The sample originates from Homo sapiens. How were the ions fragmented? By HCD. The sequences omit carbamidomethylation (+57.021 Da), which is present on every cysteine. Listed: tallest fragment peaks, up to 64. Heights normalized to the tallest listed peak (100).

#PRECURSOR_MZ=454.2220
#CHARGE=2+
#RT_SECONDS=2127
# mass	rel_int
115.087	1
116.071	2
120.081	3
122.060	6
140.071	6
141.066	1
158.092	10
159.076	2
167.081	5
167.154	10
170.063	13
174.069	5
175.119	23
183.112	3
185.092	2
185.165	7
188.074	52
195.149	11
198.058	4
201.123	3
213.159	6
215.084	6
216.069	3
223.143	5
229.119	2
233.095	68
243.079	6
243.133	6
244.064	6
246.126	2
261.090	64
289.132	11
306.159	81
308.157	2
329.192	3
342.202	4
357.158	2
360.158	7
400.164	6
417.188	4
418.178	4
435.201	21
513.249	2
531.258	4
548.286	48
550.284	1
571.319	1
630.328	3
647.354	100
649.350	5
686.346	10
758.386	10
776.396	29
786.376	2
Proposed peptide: MEVLEMR
Chance of being right: 99%
Error: -0.9 ppm | Share of listed intensity explained: 74% | Protein: DNA-directed RNA polymerase II subunit GRINL1A (POLR2M, P0CAP2) | Position in protein: 232-238 | Organism: Homo sapiens | Precursor neutral mass: 906.429 Da
Matched peaks:
158.092  y1-NH3+
175.119  y1+
185.165  internal VL-CO
201.123  internal EV-CO
213.159  internal VL
229.119  internal EV
233.095  a2+
243.079  b2-H2O+
243.133  internal LE
261.090  b2+
289.132  y2-NH3+
306.159  y2+
342.202  internal EVL
360.158  b3+
417.188  y3-H2O+
418.178  y3-NH3+
435.201  y3+
531.258  y4-NH3+
548.286  y4+
630.328  y5-NH3+
647.354  y5+
758.386  y6-H2O+
776.396  y6+